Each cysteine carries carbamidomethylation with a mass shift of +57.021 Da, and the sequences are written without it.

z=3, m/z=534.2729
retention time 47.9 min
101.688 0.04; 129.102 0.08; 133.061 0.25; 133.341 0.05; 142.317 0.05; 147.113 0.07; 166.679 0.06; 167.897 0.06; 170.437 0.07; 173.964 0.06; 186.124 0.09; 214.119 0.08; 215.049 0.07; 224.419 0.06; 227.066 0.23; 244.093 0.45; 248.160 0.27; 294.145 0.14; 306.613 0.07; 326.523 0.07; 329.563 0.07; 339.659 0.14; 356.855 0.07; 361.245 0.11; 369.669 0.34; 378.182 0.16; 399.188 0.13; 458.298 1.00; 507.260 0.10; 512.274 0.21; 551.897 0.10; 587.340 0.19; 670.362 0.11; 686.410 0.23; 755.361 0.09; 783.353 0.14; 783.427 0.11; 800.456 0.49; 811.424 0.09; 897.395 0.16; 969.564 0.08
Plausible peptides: {"DQLDETVNVEPLTK": 0.99}
PTMs: none | Backbone bonds with an ion: 8 of 13 | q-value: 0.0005 | From protein: Dynactin subunit 1 (DCTN1, Q14203) | Residues the ladder does not order: D1-Q2, L3-V7
Fragment matches: 147.113 [y1], 248.160 [y2], 361.245 [y3], 458.298 [y4], 587.340 [y5], 686.410 [y6], 800.456 [y7], 244.093 [b2], 129.102 [y1-H2O], 783.427 [y7-NH3], 670.362 [y12-H2O(2+)], 227.066 [b2-NH3], 783.353 [b7-H2O], 897.395 [b8-H2O], 186.124 [int(VN-CO)], 214.119 [int(VN)]

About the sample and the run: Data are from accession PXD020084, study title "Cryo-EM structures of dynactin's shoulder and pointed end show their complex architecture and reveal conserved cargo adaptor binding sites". This sample is of Homo sapiens origin. Experimental condition: run type: fraction series; material: purified dynactin complex from brain; treatment: BS3 crosslinking; dose: 1.5 mM BS3; time: 2 hours crosslinking at 4 °C; extract: strong cation exchange crosslink enrichment; fraction: SCX fractions 16-17. Protease used: trypsin. The spectra were recorded on Orbitrap Fusion Lumos.